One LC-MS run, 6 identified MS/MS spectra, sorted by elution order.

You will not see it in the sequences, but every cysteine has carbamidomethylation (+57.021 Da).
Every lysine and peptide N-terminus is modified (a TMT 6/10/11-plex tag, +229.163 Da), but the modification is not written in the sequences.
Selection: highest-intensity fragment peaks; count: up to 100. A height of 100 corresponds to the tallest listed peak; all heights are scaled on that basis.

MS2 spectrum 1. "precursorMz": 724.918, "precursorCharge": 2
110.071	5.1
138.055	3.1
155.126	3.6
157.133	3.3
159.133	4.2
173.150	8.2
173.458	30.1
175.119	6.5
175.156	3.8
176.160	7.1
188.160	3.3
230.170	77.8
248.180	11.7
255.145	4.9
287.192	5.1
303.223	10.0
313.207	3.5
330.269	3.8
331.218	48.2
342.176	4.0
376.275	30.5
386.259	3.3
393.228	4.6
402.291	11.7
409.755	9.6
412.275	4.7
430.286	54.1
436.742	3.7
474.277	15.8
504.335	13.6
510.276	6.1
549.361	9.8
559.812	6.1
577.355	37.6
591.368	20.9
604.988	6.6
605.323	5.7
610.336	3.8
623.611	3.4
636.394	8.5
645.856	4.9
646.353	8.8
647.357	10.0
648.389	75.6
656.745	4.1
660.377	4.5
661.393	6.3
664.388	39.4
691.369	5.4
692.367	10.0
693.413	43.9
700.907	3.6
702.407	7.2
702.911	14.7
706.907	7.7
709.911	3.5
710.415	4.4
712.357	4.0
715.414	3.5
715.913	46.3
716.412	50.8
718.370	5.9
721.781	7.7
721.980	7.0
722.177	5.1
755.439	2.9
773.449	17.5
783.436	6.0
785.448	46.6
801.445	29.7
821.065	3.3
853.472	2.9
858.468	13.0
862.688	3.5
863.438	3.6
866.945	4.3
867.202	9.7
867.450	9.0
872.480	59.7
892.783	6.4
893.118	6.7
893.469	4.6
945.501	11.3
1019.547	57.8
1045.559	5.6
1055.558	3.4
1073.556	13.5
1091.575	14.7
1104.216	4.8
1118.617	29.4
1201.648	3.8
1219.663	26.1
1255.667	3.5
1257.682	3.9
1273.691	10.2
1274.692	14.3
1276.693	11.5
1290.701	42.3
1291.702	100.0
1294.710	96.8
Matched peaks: 110.071: imm(H), 230.170: whole tag, 303.223: a1+, 331.218: b1+, 376.275: y1+, 393.228: y5++, 402.291: a2+, 412.275: b2-H2O+, 430.286: b2+, 436.742: y6++, 504.335: y2+, 510.276: y7++, 549.361: a3+, 559.812: y8++, 577.355: b3+, 591.368: y3+, 636.394: a4+, 648.389: y4+, 664.388: b4+, 715.913: prec-H2O++, 716.412: prec-H2O++ iso1, 773.449: a5+, 783.436: b5-H2O+, 785.448: y5+, 801.445: b5+, 858.468: b6+, 872.480: y6+, 945.501: b7+, 1019.547: y7+, 1045.559: a8+, 1073.556: b8+, 1118.617: y8+
Best match: TVFSHGSQK, 99%
Molecular formula: C59[13C]8H107N15[15N]2O18; Calculated mass: 1447.8189 Da; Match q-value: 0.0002; Protein's organism: Homo sapiens

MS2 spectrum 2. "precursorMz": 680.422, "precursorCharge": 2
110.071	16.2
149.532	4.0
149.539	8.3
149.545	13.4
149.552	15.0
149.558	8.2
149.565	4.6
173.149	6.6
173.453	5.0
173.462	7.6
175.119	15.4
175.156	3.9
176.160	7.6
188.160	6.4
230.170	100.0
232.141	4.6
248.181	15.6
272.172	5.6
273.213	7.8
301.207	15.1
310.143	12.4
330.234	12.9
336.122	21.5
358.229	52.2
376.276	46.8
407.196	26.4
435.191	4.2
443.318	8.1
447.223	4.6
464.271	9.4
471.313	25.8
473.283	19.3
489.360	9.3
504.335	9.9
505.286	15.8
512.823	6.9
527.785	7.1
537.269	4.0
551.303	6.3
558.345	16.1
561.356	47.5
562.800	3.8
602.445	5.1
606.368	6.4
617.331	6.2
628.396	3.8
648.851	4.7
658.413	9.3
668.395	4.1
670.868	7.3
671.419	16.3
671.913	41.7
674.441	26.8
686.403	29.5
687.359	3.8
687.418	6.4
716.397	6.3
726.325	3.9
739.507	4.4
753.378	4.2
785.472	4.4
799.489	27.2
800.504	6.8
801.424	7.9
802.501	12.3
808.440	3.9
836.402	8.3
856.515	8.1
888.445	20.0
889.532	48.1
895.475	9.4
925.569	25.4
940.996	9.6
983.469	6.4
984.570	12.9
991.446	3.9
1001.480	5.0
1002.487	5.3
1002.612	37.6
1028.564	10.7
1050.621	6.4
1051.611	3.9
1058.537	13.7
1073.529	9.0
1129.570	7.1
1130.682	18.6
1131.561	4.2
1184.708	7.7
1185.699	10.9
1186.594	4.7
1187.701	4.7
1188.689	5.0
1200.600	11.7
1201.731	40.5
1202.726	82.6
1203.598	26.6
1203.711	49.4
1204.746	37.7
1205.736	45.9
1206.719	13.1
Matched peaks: 230.170: whole tag, 330.234: a1+, 358.229: b1+, 376.276: y1+, 443.318: a2+, 471.313: b2+, 504.335: y2+, 558.345: b3+, 561.356: y3+, 658.413: a4+, 668.395: b4-H2O+, 671.419: prec-H2O++, 671.913: prec-NH3++, 674.441: y4+, 686.403: b4+, 785.472: y5-NH3+, 799.489: b5+, 802.501: y5+, 856.515: b6+, 889.532: y6+, 984.570: b7+, 1002.612: y7+
Best match: QLSQLGQK, 99%
Molecular formula: C54[13C]8H108N14[15N]2O17; Calculated mass: 1358.8287 Da; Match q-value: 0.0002; Protein's organism: Homo sapiens

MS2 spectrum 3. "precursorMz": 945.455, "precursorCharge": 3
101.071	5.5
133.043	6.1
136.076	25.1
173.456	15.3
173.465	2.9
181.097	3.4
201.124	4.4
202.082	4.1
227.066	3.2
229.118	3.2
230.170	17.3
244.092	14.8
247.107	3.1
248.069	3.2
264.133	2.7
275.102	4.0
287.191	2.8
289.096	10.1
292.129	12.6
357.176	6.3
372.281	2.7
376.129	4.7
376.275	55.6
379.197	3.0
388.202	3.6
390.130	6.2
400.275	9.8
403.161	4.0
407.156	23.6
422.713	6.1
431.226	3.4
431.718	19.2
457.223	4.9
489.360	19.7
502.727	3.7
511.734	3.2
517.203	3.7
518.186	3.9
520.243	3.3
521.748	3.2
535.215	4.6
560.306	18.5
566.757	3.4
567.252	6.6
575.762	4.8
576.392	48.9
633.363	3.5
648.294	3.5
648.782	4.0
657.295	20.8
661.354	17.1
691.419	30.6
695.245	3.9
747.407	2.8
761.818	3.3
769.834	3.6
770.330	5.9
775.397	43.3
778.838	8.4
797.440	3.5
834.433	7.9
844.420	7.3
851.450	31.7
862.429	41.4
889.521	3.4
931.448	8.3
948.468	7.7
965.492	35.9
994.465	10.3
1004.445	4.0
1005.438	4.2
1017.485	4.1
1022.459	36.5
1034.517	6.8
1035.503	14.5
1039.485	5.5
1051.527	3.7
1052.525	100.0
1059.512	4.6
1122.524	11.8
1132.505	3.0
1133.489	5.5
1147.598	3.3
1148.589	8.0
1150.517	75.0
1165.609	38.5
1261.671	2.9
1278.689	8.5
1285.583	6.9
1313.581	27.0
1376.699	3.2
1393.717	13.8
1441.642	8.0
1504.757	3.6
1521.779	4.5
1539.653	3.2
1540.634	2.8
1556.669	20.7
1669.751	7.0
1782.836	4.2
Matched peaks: 101.071: imm(Q), 133.043: imm(C(cam)), 136.076: imm(Y), 201.124: LS internal, 202.082: NS internal, 229.118: DL internal, 230.170: whole tag, 244.092: QD internal, 248.069: SC internal, 264.133: QY-CO internal, 287.191: b1+, 289.096: CQ internal, 292.129: QY internal, 357.176: QDL internal, 372.281: a2+, 376.129: CTN internal, 376.275: y1+, 400.275: b2+, 407.156: YQD internal, 489.360: y2+, 520.243: YQDL internal, 535.215: QYQD internal, 560.306: b3+, 576.392: y3+, 633.363: a4+, 661.354: b4+, 691.419: y4+, 747.407: a5+, 775.397: b5+, 834.433: a6+, 844.420: b6-H2O+, 851.450: y5+, 862.429: b6+, 948.468: y6-NH3+, 965.492: y6+, 994.465: a7+, 1004.445: b7-H2O+, 1005.438: b7-NH3+, 1022.459: b7+, 1034.517: y7-H2O+, 1035.503: y7-NH3+, 1052.525: y7+, 1122.524: a8+, 1132.505: b8-H2O+, 1133.489: b8-NH3+, 1147.598: y8-H2O+, 1148.589: y8-NH3+, 1150.517: b8+, 1165.609: y8+, 1261.671: y9-NH3+, 1278.689: y9+, 1285.583: a9+, 1313.581: b9+, 1376.699: y10-NH3+, 1393.717: y10+, 1441.642: b10+, 1504.757: y11-NH3+, 1521.779: y11+, 1539.653: b11-NH3+, 1556.669: b11+, 1669.751: b12+, 1782.836: b13+
Best match: GLCTNSCQYQDLLSNCDSLK, 99%
Molecular formula: C111[13C]8H194N30[15N]2O41S3; Calculated mass: 2833.3450 Da; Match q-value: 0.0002; Protein's organism: Homo sapiens

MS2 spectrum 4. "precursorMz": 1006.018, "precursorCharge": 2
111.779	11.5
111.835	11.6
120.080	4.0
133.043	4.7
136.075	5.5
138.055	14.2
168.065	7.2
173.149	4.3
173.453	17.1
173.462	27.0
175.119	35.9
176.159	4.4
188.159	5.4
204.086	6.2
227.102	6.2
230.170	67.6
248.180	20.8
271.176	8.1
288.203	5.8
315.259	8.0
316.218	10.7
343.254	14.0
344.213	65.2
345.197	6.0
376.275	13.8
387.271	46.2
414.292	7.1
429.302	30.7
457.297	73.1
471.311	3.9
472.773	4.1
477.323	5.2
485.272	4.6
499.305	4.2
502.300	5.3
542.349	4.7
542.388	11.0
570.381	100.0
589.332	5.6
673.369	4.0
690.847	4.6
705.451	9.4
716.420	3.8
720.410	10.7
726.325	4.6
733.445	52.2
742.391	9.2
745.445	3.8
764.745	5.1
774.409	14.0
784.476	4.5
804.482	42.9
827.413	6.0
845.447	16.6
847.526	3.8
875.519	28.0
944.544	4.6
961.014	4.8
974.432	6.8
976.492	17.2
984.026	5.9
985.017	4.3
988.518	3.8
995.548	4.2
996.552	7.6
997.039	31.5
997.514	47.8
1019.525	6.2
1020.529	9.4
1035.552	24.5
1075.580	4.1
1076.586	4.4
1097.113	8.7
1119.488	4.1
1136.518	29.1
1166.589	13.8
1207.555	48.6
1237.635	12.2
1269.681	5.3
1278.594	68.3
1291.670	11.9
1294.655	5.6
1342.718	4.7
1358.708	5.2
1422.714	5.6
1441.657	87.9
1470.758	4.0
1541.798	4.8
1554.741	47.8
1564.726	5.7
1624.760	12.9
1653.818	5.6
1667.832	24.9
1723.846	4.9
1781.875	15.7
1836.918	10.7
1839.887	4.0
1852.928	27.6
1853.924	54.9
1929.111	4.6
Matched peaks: 133.043: imm(C(cam)), 136.075: imm(Y), 175.119: y1+, 230.170: whole tag, 271.176: y2-NH3+, 288.203: y2+, 316.218: a1+, 344.213: b1+, 387.271: y3+, 429.302: a2+, 457.297: b2+, 485.272: y4-NH3+, 502.300: y4+, 542.388: a3+, 570.381: b3+, 589.332: y5+, 705.451: a4+, 716.420: b4-NH3+, 733.445: b4+, 774.409: y7+, 804.482: b5+, 845.447: y8+, 847.526: a6+, 875.519: b6+, 976.492: y9+, 997.514: prec-NH3++, 1035.552: b7+, 1119.488: y10-NH3+, 1136.518: y10+, 1166.589: b8+, 1207.555: y11+, 1237.635: b9+, 1278.594: y12+, 1294.655: b10+, 1422.714: b11+, 1441.657: y13+, 1554.741: y14+, 1624.760: b13+, 1667.832: y15+, 1723.846: b14+, 1836.918: b15+
Best match: NLLYAACMAGQSDVIR, 99%
Molecular formula: C83[13C]4H144N23[15N]O26S2; Calculated mass: 2010.0230 Da; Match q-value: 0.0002; Protein's organism: Homo sapiens

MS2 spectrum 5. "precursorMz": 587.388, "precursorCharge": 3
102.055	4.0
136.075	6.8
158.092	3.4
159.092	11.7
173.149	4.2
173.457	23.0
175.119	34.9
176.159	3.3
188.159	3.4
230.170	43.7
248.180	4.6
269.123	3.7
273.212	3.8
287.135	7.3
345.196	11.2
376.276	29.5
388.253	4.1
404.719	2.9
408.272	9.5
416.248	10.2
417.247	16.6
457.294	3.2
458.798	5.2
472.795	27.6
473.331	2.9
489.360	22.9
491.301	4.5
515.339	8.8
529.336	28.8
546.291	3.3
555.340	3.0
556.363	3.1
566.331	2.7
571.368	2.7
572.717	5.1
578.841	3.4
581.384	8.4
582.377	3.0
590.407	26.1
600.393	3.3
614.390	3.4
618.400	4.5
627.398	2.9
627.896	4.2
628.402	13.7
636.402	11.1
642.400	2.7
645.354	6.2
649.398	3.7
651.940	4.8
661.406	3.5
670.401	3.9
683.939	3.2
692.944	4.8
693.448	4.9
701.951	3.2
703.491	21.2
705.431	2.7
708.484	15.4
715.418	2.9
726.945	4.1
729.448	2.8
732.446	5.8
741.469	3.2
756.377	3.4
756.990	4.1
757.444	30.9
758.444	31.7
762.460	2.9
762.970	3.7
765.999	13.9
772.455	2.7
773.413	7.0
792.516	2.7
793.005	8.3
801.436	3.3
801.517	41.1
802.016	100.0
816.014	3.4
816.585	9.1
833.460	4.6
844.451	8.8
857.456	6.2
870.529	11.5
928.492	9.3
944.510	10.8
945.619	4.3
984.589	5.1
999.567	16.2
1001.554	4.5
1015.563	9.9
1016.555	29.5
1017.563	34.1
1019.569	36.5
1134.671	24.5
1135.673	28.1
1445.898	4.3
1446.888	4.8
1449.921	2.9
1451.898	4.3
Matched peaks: 102.055: imm(E), 230.170: whole tag, 345.196: b1+, 376.276: y1+, 408.272: b3++, 472.795: b4++, 489.360: y2+, 529.336: b5++, 581.384: prec-H2O+++, 590.407: y3+, 600.393: LKE internal, 627.398: b7-H2O++, 627.896: b7-H2O++ iso1, 636.402: b7++, 651.940: y7++, 683.939: b8-H2O++, 692.944: b8++, 693.448: b8++ iso1, 703.491: y4+, 708.484: y8++, 945.619: y6+
Best match: DLKEILTLK, 99%
Molecular formula: C73[13C]12H149N14[15N]3O21; Calculated mass: 1759.1428 Da; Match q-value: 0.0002; Protein's organism: Homo sapiens

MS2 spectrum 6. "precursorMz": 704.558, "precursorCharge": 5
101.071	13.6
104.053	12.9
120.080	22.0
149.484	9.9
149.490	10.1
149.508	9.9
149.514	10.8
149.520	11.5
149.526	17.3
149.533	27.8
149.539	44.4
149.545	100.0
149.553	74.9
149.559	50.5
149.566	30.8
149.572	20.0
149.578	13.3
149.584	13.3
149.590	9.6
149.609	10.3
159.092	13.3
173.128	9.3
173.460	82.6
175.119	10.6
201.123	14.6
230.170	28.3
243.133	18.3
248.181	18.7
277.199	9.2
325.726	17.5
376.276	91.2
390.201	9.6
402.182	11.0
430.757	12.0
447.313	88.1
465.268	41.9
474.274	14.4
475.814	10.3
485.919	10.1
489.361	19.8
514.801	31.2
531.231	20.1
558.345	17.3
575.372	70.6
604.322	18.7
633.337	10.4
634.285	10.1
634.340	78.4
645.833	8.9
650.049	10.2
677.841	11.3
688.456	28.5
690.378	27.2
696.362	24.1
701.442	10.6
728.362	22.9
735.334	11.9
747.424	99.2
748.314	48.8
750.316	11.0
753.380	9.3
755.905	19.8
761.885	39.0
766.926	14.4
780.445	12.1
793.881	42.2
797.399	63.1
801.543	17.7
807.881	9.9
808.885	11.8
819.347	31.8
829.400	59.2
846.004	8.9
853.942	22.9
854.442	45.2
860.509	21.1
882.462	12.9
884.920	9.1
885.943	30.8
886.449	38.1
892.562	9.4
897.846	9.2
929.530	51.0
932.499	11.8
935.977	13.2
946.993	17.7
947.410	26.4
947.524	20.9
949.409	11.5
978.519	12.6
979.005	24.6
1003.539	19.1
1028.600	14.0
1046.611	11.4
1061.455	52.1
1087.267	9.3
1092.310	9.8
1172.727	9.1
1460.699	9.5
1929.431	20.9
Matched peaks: 101.071: imm(Q), 104.053: imm(M), 230.170: whole tag, 376.276: y1+, 390.201: b1+, 447.313: y2+, 558.345: y3-NH3+, 575.372: y3+, 688.456: y4+, 748.314: b4+, 801.543: y5+, 819.347: b5+, 947.410: b6+, 1061.455: b7+
Best match: CDQDAQNPLSAGLQGACLMETVELLQAK, 90%
Molecular formula: C142[13C]8H250N38[15N]2O50S3; Calculated mass: 3517.7621 Da; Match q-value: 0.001; Protein's organism: Homo sapiens

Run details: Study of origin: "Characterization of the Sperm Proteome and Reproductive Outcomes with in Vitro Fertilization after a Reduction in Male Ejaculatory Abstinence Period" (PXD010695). The analysed material came from Homo sapiens. Recorded for this sample: material: sperm from semen; clinical group: normal. Protein digestion was performed with trypsin. MS2 spectra: HCD, acquired on Orbitrap Fusion.